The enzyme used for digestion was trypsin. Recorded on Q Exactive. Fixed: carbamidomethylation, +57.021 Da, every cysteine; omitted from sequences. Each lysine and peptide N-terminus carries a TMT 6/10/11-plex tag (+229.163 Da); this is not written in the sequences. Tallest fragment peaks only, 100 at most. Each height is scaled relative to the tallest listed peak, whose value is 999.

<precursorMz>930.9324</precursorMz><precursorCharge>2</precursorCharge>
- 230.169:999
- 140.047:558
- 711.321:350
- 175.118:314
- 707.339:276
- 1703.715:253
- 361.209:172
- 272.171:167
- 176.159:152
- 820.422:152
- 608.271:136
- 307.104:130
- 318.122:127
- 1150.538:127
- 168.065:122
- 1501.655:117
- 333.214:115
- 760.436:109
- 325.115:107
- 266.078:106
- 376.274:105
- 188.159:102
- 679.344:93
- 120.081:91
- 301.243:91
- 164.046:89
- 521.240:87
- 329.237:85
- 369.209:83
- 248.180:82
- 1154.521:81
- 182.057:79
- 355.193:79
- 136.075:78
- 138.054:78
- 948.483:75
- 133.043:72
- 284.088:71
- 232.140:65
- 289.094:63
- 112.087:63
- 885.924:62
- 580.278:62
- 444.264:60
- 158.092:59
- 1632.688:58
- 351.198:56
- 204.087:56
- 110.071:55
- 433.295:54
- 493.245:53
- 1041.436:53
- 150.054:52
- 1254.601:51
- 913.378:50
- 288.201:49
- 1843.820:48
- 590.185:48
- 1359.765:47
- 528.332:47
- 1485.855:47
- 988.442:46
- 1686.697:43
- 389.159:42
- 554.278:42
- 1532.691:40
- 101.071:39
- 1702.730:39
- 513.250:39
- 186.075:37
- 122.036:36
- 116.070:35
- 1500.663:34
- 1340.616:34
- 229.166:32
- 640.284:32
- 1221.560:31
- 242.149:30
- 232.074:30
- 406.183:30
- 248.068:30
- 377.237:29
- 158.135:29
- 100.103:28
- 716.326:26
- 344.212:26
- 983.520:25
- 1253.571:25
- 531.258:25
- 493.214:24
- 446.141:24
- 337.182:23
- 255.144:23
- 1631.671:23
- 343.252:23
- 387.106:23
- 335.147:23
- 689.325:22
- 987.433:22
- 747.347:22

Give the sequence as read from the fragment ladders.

The precursor, m/z 930.9324 with charge state 2+, has neutral mass 1859.850 Da.

y series, read from the C-terminus, starting from water plus a proton (19.018):
y1 175.118: +156.100 = R
y2 335.147: +160.029 = C(+57.02)
y3 406.183: +71.036 = A
y4 493.214: +87.031 = S
y5 640.284: +147.070 = F
y6 711.321: +71.037 = A
y8 913.378: +202.057 = a gap (could be D + S, in either order)
y9 1041.436: +128.058 = Q
y10 1154.521: +113.085 = L/I
y? 1340.616: +186.095 = a gap (could be W, or S + V, in either order)
y? 1500.663: +160.047 = C(+57.02)
MH+ - last y ion: 360.19 = M with the terminal +229.16

For the b series, read from the N-terminus and start from a proton (1.007):
b1 361.209: +360.202 = M with the terminal +229.16
b2 521.240: +160.031 = C(+57.02)
b3 608.271: +87.031 = S
b4 707.339: +99.068 = V
b5 820.422: +113.083 = L/I
b6 948.483: +128.061 = Q
b8 1150.538: +202.055 = a gap (could be D + S, in either order)

What the steps support is MCSVLQ[202.055 Da]AFSACR; they leave the rest open. L stands for leucine or isoleucine, which have the same mass.

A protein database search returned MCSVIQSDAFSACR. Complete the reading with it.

Gap 202.055 -> SD (202.059)
Peptide mass: 1859.853 Da (calculated).

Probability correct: 99%
Identified fragments:
immonium Q 101.071
immonium R-NH3 112.087
immonium F 120.081
immonium C(cam) 133.043
y1-NH3 158.092
y1 175.118
tag ion 230.169
y2-NH3 318.122
a1 333.214
y2 335.147
b1 361.209
y3-NH3 389.159
y3 406.183
y4 493.214
a2 493.245
b2 521.240
a3 580.278
b3 608.271
y5 640.284
a4 679.344
b4-H2O 689.325
b4 707.339
y6 711.321
b5 820.422
y8 913.378
b6 948.483
y9 1041.436
b8 1150.538
y10 1154.521
y12 1340.616
y13 1500.663